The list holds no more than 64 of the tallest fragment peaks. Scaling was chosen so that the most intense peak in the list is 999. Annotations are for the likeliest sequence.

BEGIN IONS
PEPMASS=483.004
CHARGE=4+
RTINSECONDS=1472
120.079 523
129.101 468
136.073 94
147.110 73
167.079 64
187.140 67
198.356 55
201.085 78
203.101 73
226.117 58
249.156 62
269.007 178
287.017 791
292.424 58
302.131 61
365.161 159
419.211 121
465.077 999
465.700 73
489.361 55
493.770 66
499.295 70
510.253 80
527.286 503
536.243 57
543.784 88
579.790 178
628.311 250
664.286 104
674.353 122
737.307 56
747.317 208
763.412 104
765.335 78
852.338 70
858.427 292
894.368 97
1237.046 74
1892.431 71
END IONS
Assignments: 858.427 -> y7, 493.770 -> y8++, 579.790 -> y10++, 628.311 -> y11++, 419.211 -> y11+++, 527.286 -> b4, 674.353 -> b5, 510.253 -> b4-NH3, 499.295 -> a4, 120.079 -> immonium F
ID: QRIEFPGDKPKENNTR
Est. probability: 0.90
Chemical formula: C82H133N27O27
Bonds covered: 5 of 15
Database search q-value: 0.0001
Stretches of unproven order: Q1-E4, G7-D8, P10-R16

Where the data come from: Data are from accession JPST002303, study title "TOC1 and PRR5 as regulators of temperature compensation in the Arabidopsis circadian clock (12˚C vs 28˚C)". Sample source (organism): Arabidopsis thaliana. The proteins had been digested by trypsin. Fragment spectra were generated by HCD and measured on Orbitrap Exploris 480.